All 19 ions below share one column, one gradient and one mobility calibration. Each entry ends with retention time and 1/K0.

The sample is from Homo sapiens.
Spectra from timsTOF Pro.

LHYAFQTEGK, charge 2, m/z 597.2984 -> 1/K0 0.897, RT 29.8 min
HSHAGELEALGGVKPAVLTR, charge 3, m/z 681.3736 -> 1/K0 1.000, RT 46.1 min
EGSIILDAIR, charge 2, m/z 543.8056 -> 1/K0 0.872, RT 63.7 min
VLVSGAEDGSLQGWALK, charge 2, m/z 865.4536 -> 1/K0 1.086, RT 69.3 min
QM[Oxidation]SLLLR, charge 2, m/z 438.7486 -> 1/K0 0.834, RT 37.6 min
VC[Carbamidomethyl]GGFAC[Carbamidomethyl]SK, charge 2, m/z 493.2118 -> 1/K0 0.822, RT 19.8 min
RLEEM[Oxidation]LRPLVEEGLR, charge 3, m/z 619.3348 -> 1/K0 0.894, RT 55.0 min
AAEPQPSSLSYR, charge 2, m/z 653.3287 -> 1/K0 0.932, RT 34.4 min
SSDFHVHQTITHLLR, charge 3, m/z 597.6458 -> 1/K0 0.879, RT 44.1 min
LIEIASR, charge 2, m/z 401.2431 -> 1/K0 0.765, RT 34.9 min
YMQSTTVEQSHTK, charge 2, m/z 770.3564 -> 1/K0 1.070, RT 18.6 min
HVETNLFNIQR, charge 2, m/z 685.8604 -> 1/K0 0.992, RT 46.2 min
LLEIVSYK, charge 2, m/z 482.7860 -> 1/K0 0.827, RT 54.5 min
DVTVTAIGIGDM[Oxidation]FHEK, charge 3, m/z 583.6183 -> 1/K0 0.843, RT 61.7 min
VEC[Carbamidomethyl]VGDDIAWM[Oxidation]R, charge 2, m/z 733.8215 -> 1/K0 0.974, RT 50.8 min
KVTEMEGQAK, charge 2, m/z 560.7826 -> 1/K0 0.868, RT 4.0 min
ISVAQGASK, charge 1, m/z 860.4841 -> 1/K0 1.189, RT 17.1 min
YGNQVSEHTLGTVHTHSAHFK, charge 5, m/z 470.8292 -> 1/K0 0.812, RT 28.4 min
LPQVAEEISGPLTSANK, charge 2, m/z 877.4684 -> 1/K0 1.124, RT 65.8 min